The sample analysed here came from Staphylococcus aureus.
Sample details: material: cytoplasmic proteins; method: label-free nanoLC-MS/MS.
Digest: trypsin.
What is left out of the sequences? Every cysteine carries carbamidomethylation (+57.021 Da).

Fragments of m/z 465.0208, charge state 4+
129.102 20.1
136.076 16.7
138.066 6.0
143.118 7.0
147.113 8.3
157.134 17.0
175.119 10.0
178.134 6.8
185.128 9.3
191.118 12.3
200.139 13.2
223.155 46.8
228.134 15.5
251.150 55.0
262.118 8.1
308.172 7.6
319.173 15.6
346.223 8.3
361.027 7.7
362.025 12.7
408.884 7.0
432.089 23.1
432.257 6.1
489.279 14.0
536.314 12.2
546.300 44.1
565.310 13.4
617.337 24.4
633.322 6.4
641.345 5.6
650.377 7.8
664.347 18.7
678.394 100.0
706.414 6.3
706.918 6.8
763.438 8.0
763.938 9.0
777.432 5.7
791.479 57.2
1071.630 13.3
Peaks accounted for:
y1 +K: 147.113
y10: 1071.630
y10 2+: 536.314
y13 2+ +INI: 706.414
y14 2+ +N: 763.438
b2 +IA: 185.128
y1-H2O: 129.102
y2-H2O: 200.139
a2: 157.134
y13 2+ 13C: 706.918
y14 2+ 13C: 763.938
Putative peptide: IAFNINIPKESVNKAAK
Chance of being right: 90%
PTMs: none
Chemical formula: C84H141N23O24
Precursor error: +1.1 ppm
Cleavages seen: 5 of 16
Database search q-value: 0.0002
Protein: Succinate--CoA ligase [ADP-forming] subunit beta (sucC, P66871)
Species: Staphylococcus aureus
Measured neutral mass: 1856.054 Da
Order taken from the database: I1-A2, I5-I7, P8-A16